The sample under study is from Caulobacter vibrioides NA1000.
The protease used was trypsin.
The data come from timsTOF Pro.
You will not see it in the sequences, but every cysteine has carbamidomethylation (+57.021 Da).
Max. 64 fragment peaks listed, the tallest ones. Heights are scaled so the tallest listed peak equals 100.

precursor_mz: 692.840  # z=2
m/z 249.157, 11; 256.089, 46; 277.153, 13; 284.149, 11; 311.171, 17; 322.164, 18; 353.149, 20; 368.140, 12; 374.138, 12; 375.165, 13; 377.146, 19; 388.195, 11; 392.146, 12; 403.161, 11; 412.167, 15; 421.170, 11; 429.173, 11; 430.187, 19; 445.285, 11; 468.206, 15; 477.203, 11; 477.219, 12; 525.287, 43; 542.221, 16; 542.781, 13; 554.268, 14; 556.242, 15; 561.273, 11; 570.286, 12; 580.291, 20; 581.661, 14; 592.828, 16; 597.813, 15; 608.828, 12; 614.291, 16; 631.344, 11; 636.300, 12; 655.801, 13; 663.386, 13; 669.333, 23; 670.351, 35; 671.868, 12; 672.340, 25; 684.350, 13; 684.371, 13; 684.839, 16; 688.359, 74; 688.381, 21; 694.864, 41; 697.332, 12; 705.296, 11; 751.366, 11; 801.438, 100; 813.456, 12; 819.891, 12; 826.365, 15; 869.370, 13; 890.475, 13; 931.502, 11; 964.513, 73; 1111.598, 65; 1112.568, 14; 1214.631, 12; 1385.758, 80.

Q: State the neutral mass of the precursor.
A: By the relation M = (m/z − 1.00728) × 2, M is 1383.665 Da.

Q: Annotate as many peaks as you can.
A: y4 445.29; y6 +EN 688.36; y7 +I 801.44; y8 +Y 964.51; y9 +F 1111.60; b4 421.17; b6 +YI 697.33; b7 +E 826.37; y6-18 670.35; y10-18^2+ 597.81; b3-18 256.09; b4-18 403.16; internal-ENGQ 429.17

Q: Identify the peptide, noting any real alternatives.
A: DGTFYIENGQLK 99%